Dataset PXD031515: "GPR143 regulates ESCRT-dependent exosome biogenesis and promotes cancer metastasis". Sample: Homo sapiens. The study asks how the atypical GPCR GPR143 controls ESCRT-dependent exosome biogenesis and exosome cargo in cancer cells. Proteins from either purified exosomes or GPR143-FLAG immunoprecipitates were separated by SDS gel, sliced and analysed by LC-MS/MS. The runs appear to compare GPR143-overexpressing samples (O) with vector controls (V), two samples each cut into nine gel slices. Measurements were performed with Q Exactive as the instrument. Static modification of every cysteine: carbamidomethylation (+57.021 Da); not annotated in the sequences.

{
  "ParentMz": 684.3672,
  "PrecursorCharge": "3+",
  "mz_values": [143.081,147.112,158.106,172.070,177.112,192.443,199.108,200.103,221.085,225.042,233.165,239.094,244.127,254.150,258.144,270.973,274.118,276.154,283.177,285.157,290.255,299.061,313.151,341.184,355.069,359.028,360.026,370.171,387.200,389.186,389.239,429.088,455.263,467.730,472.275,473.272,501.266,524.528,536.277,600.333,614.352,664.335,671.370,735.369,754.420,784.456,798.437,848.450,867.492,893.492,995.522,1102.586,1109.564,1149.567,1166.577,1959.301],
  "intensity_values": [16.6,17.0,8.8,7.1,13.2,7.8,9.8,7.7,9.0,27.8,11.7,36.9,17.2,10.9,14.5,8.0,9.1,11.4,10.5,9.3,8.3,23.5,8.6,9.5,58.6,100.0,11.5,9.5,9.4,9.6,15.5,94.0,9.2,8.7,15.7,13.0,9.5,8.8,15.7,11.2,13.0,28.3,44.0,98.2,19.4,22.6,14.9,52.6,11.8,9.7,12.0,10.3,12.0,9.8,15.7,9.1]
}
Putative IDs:
  AATSGILSALGNFLAQM[Oxidation]IEK, 99%
Molecular formula: C90H151N23O29S | Mass error: +1.4 ppm | Intensity explained: 50% | Taxon: Homo sapiens | Order not fixed by the main ion series: S4-I6, S8-L10
Assigned peaks:
| m/z | ion |
|---|---|
| 735.369 | y6 |
| 848.450 | y7 |
| 671.370 | y6-CH4SO |
| 664.335 | y5 |
| 784.456 | y7-CH4SO |
| 754.420 | b9-H2O |
| 244.127 | b3 |
| 147.112 | y1 |
| 143.081 | b2 |
| 472.275 | y4-CH4SO |
| 536.277 | y4 |
| 1166.577 | y10 |
| 389.239 | y3 |
| 258.144 | y2-H2O |
| 614.352 | b7 |
| 473.272 | a6 |
| 995.522 | y8 |
| 1109.564 | y9 |
| 867.492 | b10-H2O |
| 276.154 | y2 |
| 600.333 | y5-CH4SO |
| 1102.586 | y10-CH4SO |
| 1149.567 | y10-NH3 |
| 389.186 | internal QM[Oxidation]I |
| 370.171 | b5-H2O |
| 501.266 | b6 |
| 285.157 | internal LGN |
| 313.151 | b4-H2O |